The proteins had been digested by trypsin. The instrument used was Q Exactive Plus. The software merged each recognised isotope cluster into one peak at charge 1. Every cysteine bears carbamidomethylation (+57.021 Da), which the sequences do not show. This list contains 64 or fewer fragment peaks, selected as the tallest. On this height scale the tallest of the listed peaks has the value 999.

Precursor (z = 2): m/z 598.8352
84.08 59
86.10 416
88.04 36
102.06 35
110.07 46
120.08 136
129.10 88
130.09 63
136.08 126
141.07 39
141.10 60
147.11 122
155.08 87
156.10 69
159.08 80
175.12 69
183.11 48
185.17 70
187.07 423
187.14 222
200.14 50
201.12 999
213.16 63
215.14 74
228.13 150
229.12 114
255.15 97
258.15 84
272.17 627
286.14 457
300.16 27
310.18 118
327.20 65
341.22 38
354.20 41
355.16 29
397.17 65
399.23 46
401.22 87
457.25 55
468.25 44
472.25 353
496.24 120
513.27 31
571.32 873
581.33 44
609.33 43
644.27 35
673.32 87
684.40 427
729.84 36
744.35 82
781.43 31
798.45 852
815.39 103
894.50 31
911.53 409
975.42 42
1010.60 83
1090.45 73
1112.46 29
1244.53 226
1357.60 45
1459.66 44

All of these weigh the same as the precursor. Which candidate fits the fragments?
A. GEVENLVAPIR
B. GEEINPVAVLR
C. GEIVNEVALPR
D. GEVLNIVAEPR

The answer is D. Matching the b and y ions to the spectrum gives 5 for A, 3 for B, 9 for C and 13 for D.

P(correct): 99%
Peak labels:
* 201.12 = EV-CO internal
* 571.32 = y5
* 798.45 = y7
* 272.17 = y2
* 286.14 = b3
* 684.40 = y6
* 187.07 = b2
* 86.10 = immonium L/I
* 911.53 = y8
* 472.25 = y4
* 228.13 = LN internal
* 496.24 = b5-NH3
* 229.12 = EV internal
* 255.15 = y2-NH3
* 401.22 = y3
* 258.15 = a3
* 1010.60 = y9
* 159.08 = a2
* 185.17 = VL-CO internal
* 175.12 = y1
* 327.20 = VLN internal
* 213.16 = VL internal
* 200.14 = LN-CO internal
* 399.23 = b4
* 609.33 = b6-NH3
* 341.22 = LNI internal
* 102.06 = immonium E
* 513.27 = b5
* 894.50 = y8-NH3
* 300.16 = VAE internal